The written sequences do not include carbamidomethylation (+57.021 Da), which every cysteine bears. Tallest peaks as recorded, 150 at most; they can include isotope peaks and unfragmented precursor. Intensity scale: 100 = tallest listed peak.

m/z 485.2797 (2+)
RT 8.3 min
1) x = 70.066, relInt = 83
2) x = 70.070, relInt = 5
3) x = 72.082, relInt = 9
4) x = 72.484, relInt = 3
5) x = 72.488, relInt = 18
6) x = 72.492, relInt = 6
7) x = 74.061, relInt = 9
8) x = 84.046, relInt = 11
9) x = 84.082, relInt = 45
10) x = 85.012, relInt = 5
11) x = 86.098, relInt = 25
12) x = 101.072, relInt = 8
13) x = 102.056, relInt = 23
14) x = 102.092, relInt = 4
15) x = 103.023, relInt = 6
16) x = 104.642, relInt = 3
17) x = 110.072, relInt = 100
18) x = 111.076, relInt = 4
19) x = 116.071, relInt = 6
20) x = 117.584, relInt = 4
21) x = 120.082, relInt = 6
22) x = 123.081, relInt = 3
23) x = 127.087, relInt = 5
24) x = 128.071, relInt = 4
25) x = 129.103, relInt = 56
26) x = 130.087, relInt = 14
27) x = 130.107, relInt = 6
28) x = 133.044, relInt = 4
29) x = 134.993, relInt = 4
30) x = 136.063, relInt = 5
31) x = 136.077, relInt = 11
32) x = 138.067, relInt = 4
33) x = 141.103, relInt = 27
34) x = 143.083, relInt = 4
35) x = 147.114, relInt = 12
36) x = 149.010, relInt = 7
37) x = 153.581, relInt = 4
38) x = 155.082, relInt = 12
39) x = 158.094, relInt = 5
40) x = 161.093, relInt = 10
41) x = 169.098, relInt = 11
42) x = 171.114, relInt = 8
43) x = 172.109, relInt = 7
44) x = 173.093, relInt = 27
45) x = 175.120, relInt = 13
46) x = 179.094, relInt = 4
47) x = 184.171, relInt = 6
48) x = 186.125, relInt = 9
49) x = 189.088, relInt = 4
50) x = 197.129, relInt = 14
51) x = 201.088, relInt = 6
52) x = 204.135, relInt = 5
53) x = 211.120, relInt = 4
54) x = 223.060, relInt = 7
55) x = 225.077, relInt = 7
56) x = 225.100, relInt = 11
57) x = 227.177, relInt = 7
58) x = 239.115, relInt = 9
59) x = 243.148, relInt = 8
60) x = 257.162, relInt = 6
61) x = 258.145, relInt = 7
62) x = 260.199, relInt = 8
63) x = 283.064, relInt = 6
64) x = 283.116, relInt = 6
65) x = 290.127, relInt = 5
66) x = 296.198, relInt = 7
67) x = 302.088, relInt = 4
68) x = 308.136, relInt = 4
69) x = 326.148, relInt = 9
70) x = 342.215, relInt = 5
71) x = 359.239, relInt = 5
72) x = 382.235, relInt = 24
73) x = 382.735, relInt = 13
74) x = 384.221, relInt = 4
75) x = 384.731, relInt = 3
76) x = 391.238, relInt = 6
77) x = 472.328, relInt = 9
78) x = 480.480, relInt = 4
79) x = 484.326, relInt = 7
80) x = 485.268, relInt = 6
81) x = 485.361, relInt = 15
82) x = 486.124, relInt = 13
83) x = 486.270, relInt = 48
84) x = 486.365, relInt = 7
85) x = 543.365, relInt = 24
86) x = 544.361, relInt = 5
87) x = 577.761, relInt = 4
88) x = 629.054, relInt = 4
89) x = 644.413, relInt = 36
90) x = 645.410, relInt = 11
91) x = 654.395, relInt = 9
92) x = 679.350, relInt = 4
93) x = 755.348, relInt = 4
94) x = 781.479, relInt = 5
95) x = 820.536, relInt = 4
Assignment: TSHTAIVAR[+14.0157]
Reliability: 25%
Close rivals: other (confidence 75%)
Measured neutral mass: 968.545 Da
Explained peaks: 72.082 is imm V; 74.061 is a1; 86.098 is imm L/I; 110.072 is imm H; 111.076 is imm H isotope; 161.093 is a2; 172.109 is y1-NH3; 189.088 is b2; 243.148 is y2-NH3; 308.136 is b3-H2O; 326.148 is b3; 342.215 is y3-NH3; 359.239 is y3; 382.235 is y7-H2O++; 382.735 is y7-H2O++ isotope; 391.238 is y7++; 472.328 is y4; 543.365 is y5; 644.413 is y6; 645.410 is y6 isotope; 781.479 is y7

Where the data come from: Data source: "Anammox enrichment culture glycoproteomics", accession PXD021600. The study covers Candidatus Kuenenia stuttgartensis and Candidatus Brocadia sapporoensis. Sample conditions: material: enrichment culture biomass. Proteolysis was carried out with trypsin. Fragment spectra were generated by HCD and measured on Q Exactive.